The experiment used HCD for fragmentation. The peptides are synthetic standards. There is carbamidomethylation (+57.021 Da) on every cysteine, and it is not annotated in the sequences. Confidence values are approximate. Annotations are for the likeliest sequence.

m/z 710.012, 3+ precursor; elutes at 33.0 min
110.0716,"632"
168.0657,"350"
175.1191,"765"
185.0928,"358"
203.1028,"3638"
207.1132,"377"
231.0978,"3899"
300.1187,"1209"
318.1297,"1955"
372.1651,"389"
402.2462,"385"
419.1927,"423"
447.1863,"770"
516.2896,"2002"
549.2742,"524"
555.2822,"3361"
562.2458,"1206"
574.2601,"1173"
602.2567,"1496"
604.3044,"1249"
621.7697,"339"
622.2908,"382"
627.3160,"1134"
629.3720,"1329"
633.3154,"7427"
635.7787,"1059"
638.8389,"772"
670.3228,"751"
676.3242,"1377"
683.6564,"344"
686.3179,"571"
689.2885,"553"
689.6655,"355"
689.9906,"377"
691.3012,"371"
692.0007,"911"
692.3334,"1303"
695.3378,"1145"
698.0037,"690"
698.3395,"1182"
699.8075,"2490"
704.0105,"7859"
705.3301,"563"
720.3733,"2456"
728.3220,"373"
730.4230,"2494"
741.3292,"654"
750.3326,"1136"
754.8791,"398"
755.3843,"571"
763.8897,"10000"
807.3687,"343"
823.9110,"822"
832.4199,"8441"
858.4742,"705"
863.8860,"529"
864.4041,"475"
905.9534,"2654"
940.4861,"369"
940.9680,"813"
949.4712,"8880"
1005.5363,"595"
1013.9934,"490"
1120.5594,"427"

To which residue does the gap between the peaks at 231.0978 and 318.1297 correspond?
The peaks are 87.0319 apart, matching serine (S) with residue mass 87.0320.

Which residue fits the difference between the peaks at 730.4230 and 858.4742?
gap=128.0512; residue=glutamine (Q); residue mass=128.0586

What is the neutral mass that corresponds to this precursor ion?
Neutral mass = 3 × (m/z − 1.00728) = 2127.014 Da.

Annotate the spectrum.
y12++ 763.8897; y15++ 949.4712; y13++ 832.4199; precursor-H2O+++ 704.0105; y15+++ 633.3154; b2 231.0978; a2 203.1028; y14++ 905.9534; y6 730.4230; b11++ 699.8075; y11++ 720.3733; y4 516.2896; b3 318.1297; b5 602.2567; y5 629.3720; y14+++ 604.3044; b3-H2O 300.1187; b9++ 562.2458; a5 574.2601; b12++ 750.3326; b10++ 635.7787; y13-NH3++ 823.9110; y10++ 638.8389; b4-H2O 447.1863; y1 175.1191; y7 858.4742; b12-H2O++ 741.3292; imm(H) 110.0716; y12-H2O++ M+1 755.3843; b6 689.2885; y16++ 1013.9934; y12-H2O++ 754.8791; int. SFH 372.1651; y3 402.2462; b11-NH3++ 691.3012

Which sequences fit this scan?
TESFHSYRDFQTINLNR
Posterior probability: 0.99
Could also be: -